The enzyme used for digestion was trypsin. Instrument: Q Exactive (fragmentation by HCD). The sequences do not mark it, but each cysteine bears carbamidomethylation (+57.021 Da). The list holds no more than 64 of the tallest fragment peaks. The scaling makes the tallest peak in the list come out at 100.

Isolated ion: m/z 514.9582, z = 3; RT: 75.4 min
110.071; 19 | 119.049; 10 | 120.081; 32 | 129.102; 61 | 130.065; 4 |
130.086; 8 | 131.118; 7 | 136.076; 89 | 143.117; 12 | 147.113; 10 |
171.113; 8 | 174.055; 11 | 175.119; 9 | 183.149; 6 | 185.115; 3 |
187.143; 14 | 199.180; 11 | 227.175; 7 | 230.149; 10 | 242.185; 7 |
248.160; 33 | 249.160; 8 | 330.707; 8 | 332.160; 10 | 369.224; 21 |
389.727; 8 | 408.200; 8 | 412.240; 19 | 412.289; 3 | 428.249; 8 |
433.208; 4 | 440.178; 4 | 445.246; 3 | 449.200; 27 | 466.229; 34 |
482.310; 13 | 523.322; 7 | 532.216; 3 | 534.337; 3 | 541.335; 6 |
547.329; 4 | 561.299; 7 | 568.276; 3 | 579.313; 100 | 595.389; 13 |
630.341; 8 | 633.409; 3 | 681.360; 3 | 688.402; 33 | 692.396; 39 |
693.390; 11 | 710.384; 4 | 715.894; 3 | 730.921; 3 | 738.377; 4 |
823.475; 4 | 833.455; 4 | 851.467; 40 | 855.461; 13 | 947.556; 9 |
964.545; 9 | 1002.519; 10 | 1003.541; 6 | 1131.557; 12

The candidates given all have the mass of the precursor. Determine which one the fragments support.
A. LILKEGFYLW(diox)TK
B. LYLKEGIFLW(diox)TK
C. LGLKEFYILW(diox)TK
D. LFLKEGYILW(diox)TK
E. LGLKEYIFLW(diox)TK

C, which is LGLKEFYILW(diox)TK. Ion types: b and y; matched: 6 for A, 5 for B, 14 for C, 9 for D and 11 for E.

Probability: 0.90
Fragment assignments:
579.313,y4
136.076,imm Y
129.102,y1-H2O
851.467,b7
692.396,y5
466.229,y3
248.160,y2
688.402,b6
120.081,imm F
449.200,y3-NH3
855.461,y6
143.117,a2
199.180,int IL-CO
1002.519,y7
332.160,int LW(diox)
230.149,y2-H2O
147.113,y1
964.545,b8
428.249,int GLKE
130.086,y1-NH3
630.341,y9 2+
171.113,b2
523.322,b5-H2O
561.299,y4-H2O
227.175,int IL
242.185,int LK
541.335,b5
440.178,int EFY
433.208,int LW(diox)T
823.475,a7
833.455,b7-H2O
412.289,b4
568.276,int KEFY
445.246,int ILW(diox)